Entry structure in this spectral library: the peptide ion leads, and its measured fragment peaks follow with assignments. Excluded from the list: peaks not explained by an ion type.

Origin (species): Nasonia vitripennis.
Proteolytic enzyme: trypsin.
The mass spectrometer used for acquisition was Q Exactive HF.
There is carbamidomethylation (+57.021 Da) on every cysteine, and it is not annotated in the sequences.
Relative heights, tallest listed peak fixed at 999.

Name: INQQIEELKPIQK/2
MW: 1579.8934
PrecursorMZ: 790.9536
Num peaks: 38
129.102 254 y1-H2O
130.086 86 y1-NH3
147.112 151 y1
211.107 56 b2-NH3
228.134 225 b2
243.109 122 NQ internal
257.125 192 QQ internal
257.161 104 y2-H2O
258.144 150 y2-NH3
275.171 154 y2
339.163 71 b3-NH3
339.204 82 PIQ internal
356.192 229 b3
370.208 44 QQI internal
371.165 159 NQQ internal
372.176 100 IEE internal
388.257 44 y3
467.226 125 b4-NH3
467.299 56 y4-H2O
484.251 279 b4
485.309 999 y4
580.303 58 b5-NH3
597.337 113 b5
613.406 253 y5
668.385 159 y11-H2O²⁺
668.879 290 y11-NH3²⁺
677.392 127 y11²⁺
725.903 57 y12-NH3²⁺
734.412 173 y12²⁺
966.561 106 y8-H2O
968.503 69 b8
984.570 562 y8
1097.654 422 y9
1207.704 46 y10-H2O
1208.691 101 y10-NH3
1225.715 179 y10
1336.750 72 y11-NH3
1353.781 67 y11
Reliability: confident

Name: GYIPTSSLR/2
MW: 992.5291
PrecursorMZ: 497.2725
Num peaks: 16
70.066 247 imm. P
74.061 30 imm. T
86.097 999 imm. L/I
112.087 25 imm. R-NH3
136.075 211 imm. Y
173.128 33 SL-CO internal
175.119 131 y1
193.097 181 a2
201.123 41 SL internal
221.091 197 b2
249.159 102 YI-CO internal
277.155 27 YI internal
330.686 232 y6²⁺
462.267 50 y4
563.314 78 y5
660.366 488 y6
Reliability: confident

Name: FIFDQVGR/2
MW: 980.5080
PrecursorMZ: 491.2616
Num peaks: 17
86.097 430 imm. L/I
101.071 20 imm. Q
120.081 774 imm. F
175.119 34 y1
232.140 60 y2
233.164 999 a2
235.107 21 FD-CO internal
261.159 190 b2
263.103 24 FD internal
331.207 50 y3
391.159 50 FDQ internal
442.241 35 y4-NH3
459.266 220 y4
574.293 208 y5
704.341 11 y6-NH3
721.361 905 y6
834.443 44 y7
Reliability: confident

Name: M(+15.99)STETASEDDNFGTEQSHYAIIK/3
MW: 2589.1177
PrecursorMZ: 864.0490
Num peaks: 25
207.079 342 a2
217.064 203 b2-H2O
235.073 999 b2
242.187 128 y2-H2O
260.196 535 y2
318.111 210 b3-H2O
336.121 115 b3
373.279 179 y3
444.320 113 y4
465.159 115 b4
548.198 121 b5-H2O
607.384 155 y5
623.822 359 y11²⁺
831.469 354 y7
977.443 493 y17²⁺
1012.955 459 y18²⁺
1054.972 136 y19-NH3²⁺
1063.496 582 y19²⁺
1088.558 366 y9
1118.999 169 y20-H2O²⁺
1178.523 137 y21²⁺
1179.019 338 y21²⁺ iso1
1189.621 171 y10
1246.638 757 y11
1393.699 227 y12
Reliability: confident